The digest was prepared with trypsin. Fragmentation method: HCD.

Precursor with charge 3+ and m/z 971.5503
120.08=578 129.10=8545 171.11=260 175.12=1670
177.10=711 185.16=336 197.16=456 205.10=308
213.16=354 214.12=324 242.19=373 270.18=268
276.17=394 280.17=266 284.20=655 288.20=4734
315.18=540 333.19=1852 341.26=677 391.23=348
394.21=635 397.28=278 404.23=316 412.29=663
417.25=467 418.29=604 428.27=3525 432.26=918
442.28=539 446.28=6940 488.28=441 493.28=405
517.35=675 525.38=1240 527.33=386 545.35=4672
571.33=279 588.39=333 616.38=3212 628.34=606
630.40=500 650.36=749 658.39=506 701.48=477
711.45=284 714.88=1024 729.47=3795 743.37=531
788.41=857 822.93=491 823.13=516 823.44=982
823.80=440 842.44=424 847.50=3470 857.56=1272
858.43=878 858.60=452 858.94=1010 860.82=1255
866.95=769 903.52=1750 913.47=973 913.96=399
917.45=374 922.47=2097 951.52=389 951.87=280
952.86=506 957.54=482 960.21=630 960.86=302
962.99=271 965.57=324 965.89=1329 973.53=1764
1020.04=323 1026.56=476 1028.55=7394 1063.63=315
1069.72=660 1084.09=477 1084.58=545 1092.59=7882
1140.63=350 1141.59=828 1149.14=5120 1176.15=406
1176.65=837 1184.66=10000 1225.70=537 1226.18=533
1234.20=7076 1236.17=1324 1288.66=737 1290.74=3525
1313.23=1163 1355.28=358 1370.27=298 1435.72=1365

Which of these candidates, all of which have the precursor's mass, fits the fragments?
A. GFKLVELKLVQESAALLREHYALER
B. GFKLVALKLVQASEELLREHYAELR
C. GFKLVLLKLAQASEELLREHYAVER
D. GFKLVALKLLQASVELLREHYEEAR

B, that is, GFKLVALKLVQASEELLREHYAELR.

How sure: 99%
Fragment ions:
mz,ion
1184.66,y20 2+
1092.59,y18 2+
1028.55,y17 2+
1234.20,y21 2+
446.28,b4
1149.14,y19 2+
288.20,y2
545.35,b5
729.47,b7
428.27,b4-H2O
1290.74,y22 2+
616.38,b6
922.47,y15 2+
333.19,b3
903.52,y23 3+
175.12,y1
857.56,b8
860.82,y22 3+
1313.23,b23 2+
714.88,y11 2+
913.47,y15-H2O 2+
788.41,y6
650.36,y10 2+
177.10,a2
341.26,internal KLV
517.35,a5
412.29,internal KLVA
1069.72,b10
284.20,internal LVA
120.08,immonium F
315.18,b3-H2O
822.93,y13 2+
701.48,a7
1084.09,y18-NH3 2+
417.25,y3
488.28,y4
913.96,y15-NH3 2+
276.17,internal FK
527.33,b5-H2O
917.45,y7
242.19,internal KL
213.16,internal LV
185.16,internal LV-CO
588.39,a6
1020.04,y17-NH3 2+
205.10,b2
397.28,internal LVAL
962.99,y16-H2O 2+
171.11,internal VA